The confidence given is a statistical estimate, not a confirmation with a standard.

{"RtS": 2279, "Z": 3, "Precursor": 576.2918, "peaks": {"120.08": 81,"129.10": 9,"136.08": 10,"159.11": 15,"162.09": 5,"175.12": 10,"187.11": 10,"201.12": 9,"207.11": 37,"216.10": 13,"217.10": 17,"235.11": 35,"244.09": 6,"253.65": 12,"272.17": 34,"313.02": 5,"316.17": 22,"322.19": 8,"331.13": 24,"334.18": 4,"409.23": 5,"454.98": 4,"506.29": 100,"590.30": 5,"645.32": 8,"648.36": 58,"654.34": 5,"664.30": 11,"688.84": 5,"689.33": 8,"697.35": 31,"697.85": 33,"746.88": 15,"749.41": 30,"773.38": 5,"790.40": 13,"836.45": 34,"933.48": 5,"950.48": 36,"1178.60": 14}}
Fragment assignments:
y1 +R 175.12
y2 +P 272.17
y3 +H 409.23
y4 +P 506.29
y4^2+ 253.65
y6 +AA 648.36
y7 +T 749.41
y8 +S 836.45
y9 +N 950.48
y11 +DL 1178.60
y13^2+ +SQ 697.35
y14^2+ +V 746.88
y15^2+ +S 790.40
b2 +FS 235.11
b3 +V 334.18
b6 +SQD 664.30
y12-17^2+ 645.32
y13-17^2+ 688.84
b2-18 217.10
b3-18 316.17
a2 207.11
SV-28 internal 159.11
SV internal 187.11
SQ internal 216.10
QD internal 244.09
SQD internal 331.13
imm F 120.08
y13^2+ 13C 697.85
Best candidate: FSVSQDLNSTAAPHPR [99%]
Monoisotopic mass: 1725.8434 Da | Explained intensity: 90% | Bond coverage: 13 of 15 | From protein: Snurportin-1 (SNUPN, O95149) | Organism: Homo sapiens | Measured neutral mass: 1725.854 Da | Order taken from the database: S4-Q5

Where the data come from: Sample organism: Homo sapiens. Fragmentation | HCD.